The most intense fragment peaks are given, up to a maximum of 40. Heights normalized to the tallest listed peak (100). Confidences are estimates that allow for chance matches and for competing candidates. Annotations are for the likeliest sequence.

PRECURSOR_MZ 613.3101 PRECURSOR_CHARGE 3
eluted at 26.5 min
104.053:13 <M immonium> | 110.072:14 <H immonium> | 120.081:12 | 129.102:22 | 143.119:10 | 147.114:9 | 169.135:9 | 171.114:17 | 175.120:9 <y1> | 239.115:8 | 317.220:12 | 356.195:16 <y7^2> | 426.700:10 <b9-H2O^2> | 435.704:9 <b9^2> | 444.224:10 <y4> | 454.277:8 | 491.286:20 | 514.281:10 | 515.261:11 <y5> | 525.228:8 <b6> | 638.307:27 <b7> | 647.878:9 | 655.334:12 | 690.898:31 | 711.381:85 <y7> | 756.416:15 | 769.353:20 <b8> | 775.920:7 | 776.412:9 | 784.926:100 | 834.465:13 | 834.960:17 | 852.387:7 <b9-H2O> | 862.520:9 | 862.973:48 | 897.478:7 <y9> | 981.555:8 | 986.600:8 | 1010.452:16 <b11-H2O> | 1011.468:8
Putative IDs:
#1 HAGGMALMTASVPVAPGDR - 99%
Modifications: none | Calculated monoisotopic mass: 1836.8975 Da | Precursor mass error: +6.0 ppm | Intensity explained: 38% | Protein match: Methionine--tRNA ligase (metG, A0A4P6HNU1) | Order not fixed by the main ion series: H1-A6, S11-V12, P13-V14, P16-D18

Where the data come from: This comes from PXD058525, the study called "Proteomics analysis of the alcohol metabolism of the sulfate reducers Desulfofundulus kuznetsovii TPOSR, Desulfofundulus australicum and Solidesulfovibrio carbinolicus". Experimental condition: material: cells; genotype: wild type; treatment: electron donor: methanol; dose: 20 mM; medium: sulfate basal medium with cobalt and vitamin B12; time: mid-exponential phase. Cleaved with trypsin. Precursors were fragmented using HCD; instrument: Orbitrap Exploris 480.